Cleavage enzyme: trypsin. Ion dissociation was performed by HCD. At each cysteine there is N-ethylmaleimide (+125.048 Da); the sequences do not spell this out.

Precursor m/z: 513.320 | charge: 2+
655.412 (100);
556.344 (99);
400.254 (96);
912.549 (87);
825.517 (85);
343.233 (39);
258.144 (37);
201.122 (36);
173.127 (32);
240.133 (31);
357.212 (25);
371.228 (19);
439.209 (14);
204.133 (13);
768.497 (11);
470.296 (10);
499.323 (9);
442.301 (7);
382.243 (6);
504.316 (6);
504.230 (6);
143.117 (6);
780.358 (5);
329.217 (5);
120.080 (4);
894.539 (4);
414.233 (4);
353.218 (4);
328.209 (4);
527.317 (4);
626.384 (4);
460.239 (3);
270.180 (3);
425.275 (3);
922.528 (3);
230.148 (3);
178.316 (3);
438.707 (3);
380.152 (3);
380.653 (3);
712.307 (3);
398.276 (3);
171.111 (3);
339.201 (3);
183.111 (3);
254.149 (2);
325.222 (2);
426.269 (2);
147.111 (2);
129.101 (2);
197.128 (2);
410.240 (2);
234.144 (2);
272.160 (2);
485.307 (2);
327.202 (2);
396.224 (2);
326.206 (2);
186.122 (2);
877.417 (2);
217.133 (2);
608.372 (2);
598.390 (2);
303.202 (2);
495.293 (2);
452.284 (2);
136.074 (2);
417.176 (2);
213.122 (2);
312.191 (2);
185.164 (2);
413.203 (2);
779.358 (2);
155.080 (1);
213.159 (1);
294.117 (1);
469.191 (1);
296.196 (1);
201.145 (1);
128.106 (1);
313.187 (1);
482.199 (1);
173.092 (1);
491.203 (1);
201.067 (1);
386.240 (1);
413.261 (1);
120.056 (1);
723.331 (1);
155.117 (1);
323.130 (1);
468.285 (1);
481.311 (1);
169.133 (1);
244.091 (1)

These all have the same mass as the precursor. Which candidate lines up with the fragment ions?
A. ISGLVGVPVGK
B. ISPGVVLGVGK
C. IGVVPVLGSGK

The answer is A, ISGLVGVPVGK. Matched b and y ions: 18 for A, 7 for B and 5 for C.

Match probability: 99%
Fragment ions: y1-H2O = 129.101; GL-CO internal = 143.117; y1 = 147.111; VP-CO internal = 169.133; GL internal = 171.111; a2 = 173.127; b2-H2O = 183.111; LV-CO internal = 185.164; y2-H2O = 186.122; VP internal = 197.128; b2 = 201.122; y2 = 204.133; LV internal = 213.159; a3 = 230.148; b3-H2O = 240.133; GVP internal = 254.149; b3 = 258.144; GLV internal = 270.180; VPV internal = 296.196; y3 = 303.202; GLVG internal = 327.202; y7 2+ = 328.209; a4 = 343.233; b4-H2O = 353.218; SGLV internal = 357.212; b4 = 371.228; y4-H2O = 382.243; y4 = 400.254; y9 2+ = 413.261; a5 = 442.301; b5-H2O = 452.284; b5 = 470.296; y5 = 499.323; parent-H2O 2+ = 504.316; b6 = 527.317; y6 = 556.344; a7 = 598.390; b7-H2O = 608.372; b7 = 626.384; y7 = 655.412; y8 = 768.497; y9 = 825.517; y10-H2O = 894.539; y10 = 912.549